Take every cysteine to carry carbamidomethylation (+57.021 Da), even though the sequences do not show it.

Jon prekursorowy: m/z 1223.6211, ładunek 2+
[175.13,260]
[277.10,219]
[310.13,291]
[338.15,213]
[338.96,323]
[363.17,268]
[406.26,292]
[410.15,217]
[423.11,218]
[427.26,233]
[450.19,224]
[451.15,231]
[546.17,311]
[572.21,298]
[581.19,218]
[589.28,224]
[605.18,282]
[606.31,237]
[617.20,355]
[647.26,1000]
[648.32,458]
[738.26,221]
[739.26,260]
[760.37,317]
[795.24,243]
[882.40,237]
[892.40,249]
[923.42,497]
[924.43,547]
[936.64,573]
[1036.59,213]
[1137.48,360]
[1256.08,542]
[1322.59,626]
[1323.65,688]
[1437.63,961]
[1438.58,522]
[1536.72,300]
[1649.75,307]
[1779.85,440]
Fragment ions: y1+ (175.13), b5-H2O+ (450.19), b5-NH3+ (451.15), y4-H2O+ (572.21), y5+ (647.26), y5+ 13C (648.32), y6+ (760.37), a9+ (882.40), b9-H2O+ (892.40), y7+ (923.42), y8+ (1036.59), y9+ (1137.48), y11+ (1322.59), y12+ (1437.63), y12+ 13C (1438.58), y13+ (1536.72), y14+ (1649.75)
Leading candidate: AQNGPSIELVDGQTIYIGTWQR (0.90)
PTMs: none
Molecular formula: C108H168N30O35
Intensity explained: 49%
Bond coverage: 10 of 21
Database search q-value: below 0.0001
Species: Trichodesmium erythraeum

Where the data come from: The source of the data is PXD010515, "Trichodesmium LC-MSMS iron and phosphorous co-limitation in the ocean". Sample species: Trichodesmium erythraeum IMS101. Sample conditions: strain: IMS101. Digest: trypsin. The experiment used Orbitrap Fusion as its mass spectrometer. Expect fragment mass errors of up to 0.5 m/z.